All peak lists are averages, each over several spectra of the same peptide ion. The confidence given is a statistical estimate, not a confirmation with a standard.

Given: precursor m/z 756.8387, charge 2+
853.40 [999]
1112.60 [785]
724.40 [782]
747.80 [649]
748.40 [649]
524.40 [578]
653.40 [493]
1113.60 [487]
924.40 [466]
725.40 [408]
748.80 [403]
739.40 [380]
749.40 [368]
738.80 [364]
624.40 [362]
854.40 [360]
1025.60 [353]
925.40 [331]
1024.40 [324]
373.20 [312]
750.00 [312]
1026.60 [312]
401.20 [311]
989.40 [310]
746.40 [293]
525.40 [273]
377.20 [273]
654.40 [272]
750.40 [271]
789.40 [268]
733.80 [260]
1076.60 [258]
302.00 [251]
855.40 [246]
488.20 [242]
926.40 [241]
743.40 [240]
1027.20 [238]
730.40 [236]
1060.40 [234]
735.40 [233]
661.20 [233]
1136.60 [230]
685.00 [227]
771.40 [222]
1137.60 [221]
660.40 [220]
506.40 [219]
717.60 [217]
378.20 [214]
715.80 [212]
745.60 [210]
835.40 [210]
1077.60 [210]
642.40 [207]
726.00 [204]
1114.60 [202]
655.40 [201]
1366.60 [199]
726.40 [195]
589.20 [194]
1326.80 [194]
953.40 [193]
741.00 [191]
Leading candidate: GEDVSTAEAEFTEK
Confidence in the match: confident
Other candidates: none
Formula: C63H97N15O28 | Residues whose order the peaks leave open: G1-D3, T12-E13
Ion assignments: b3 (302.00); a4 (373.20); y3 (377.20); b4 (401.20); b5 (488.20); y4-H2O (506.40); y4 (524.40); y4 13C (525.40); b6 (589.20); b7-H2O (642.40); y5 (653.40); y5 13C (654.40); b7 (660.40); y6 (724.40); y6 13C (725.40); precursor-H2O++ (747.80); b8-H2O (771.40); b8 (789.40); y7-H2O (835.40); y7 (853.40); y7 13C (854.40); y8 (924.40); y8 13C (925.40); b10 (989.40); y9 (1025.60); y10 (1112.60); y10 13C (1113.60); b11 (1136.60); b13 (1366.60)

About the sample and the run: The biological source of the sample is Danio rerio. Fragmentation was done with CID. Fragments were measured at unit resolution, so match them within 0.5 m/z.